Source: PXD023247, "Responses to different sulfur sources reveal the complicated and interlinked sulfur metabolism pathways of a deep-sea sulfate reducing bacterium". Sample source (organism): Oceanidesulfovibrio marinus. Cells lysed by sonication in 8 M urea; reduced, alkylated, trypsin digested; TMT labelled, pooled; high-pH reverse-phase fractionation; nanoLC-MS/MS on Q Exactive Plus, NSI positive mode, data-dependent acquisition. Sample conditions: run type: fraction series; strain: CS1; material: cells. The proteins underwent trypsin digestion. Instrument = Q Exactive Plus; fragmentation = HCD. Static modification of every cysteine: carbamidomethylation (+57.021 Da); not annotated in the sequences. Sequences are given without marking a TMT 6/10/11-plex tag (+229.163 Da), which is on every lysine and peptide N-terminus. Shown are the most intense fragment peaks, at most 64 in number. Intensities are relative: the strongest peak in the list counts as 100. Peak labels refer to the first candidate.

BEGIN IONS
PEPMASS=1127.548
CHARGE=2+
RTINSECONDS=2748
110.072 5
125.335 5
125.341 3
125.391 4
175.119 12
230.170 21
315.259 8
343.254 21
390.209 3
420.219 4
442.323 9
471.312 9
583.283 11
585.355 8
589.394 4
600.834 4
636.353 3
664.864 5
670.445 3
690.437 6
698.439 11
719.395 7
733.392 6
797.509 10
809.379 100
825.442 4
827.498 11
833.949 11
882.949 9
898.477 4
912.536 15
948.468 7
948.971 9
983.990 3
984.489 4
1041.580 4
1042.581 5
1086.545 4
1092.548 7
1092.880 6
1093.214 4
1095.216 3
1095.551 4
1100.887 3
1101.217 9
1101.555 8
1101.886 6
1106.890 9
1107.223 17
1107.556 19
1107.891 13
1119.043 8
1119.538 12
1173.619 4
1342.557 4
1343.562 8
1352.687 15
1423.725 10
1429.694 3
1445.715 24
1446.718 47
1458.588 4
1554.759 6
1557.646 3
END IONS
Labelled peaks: 175.119: y1; 230.170: cleaved tag; 315.259: a1; 343.254: b1; 420.219: y4; 471.312: b2; 583.283: y5; 585.355: b3; 670.445: a4; 698.439: b4; 797.509: b5; 809.379: y7; 912.536: b6; 1041.580: b7; 1042.581: b7 M+1; 1119.043: precursor-NH3^2; 1119.538: precursor-NH3^2 M+1; 1342.557: y12; 1445.715: b11
Plausible peptides:
* LQNLVDEMSADPEYSGTR [0.99]
Modified residues: only the fixed ones
Calculated monoisotopic mass: 2253.0786 Da
Matched intensity: 46%
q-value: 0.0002
Residues the ladder does not order: M8-D11, P12-E13, S15-T17